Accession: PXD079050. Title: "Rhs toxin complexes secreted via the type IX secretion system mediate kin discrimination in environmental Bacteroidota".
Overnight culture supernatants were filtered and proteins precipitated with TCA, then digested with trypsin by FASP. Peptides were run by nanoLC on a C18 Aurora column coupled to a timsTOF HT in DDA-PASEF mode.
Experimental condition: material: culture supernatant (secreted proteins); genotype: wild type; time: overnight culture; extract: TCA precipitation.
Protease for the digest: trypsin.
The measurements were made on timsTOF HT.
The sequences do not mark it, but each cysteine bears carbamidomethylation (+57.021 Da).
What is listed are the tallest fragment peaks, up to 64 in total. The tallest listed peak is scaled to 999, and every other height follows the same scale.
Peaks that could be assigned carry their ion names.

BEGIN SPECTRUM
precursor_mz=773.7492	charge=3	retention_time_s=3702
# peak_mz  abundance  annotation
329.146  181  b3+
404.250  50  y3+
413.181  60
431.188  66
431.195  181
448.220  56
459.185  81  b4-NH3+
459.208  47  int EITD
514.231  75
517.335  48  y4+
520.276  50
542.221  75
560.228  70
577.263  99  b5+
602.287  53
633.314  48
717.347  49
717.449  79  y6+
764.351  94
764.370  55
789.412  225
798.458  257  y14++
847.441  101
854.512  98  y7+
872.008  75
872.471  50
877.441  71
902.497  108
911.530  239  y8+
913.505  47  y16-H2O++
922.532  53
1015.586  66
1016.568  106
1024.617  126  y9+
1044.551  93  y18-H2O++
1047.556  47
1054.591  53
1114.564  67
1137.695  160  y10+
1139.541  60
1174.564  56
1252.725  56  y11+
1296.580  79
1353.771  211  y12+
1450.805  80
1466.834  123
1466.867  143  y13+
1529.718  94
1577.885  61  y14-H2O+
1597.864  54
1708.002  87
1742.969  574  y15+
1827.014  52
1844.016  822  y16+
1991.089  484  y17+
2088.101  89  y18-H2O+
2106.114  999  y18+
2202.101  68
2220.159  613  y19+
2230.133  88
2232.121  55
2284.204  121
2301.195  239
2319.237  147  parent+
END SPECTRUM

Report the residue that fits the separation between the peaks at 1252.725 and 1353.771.
The gap equals 101.046 and corresponds to threonine (T), which has a residue mass of 101.048.

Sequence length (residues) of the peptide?
The peptide has 20 residues.

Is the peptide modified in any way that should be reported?
None.

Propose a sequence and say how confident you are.
VNDFTFEITDLLGHSLIKEK
Probability: 0.99

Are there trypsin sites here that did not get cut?
Cleavage did not occur after K18; the total is 1.

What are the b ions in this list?
b3 and b5.